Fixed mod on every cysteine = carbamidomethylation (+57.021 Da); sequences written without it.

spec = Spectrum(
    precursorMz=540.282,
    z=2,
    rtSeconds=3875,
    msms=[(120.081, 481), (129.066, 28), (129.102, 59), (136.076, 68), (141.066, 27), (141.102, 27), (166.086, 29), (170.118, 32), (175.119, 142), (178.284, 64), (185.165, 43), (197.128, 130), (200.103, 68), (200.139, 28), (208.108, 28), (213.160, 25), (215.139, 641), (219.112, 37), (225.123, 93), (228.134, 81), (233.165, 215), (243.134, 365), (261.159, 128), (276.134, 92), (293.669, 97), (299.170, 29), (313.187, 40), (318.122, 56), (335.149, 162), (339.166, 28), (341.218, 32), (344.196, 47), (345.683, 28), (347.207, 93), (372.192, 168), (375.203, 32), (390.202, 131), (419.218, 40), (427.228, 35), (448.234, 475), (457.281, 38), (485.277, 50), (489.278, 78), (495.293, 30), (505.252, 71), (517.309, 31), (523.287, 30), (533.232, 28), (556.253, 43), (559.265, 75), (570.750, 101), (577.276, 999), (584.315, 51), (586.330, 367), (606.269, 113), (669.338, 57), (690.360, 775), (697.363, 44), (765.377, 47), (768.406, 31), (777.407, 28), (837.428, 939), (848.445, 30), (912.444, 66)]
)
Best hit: ELFLEICR (firm)
Modifications: only the fixed ones
Elemental formula: C48H78N12O14S
Monoisotopic mass: 1078.5481 Da
Share of listed intensity explained: 70%
Bond coverage: 6 of 7
Source protein: Phospholipid-transporting ATPase IH (ATP11A, P98196)
Observed mass: 1078.549 Da
Residues whose order the peaks leave open: E1-L2
Fragment matches: 120.081: imm. F; 175.119: y1; 215.139: a2; 225.123: b2-H2O; 233.165: int LF-CO; 243.134: b2; 261.159: int LF; 318.122: y2-NH3; 335.149: y2; 345.683: y5^2; 372.192: b3-H2O; 390.202: b3; 419.218: y6^2; 448.234: y3; 485.277: b4-H2O; 559.265: y4-H2O; 577.276: y4; 690.360: y5; 837.428: y6

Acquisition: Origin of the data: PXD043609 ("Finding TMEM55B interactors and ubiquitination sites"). The material is from Homo sapiens. Experimental condition: strain: U2OS; material: cells; genotype: overexpression of TMEM55B-GFP; extract: GFP immunoprecipitation, gel bands. The proteins had been digested by trypsin. Acquisition details: instrument Orbitrap Fusion Lumos, fragmentation HCD.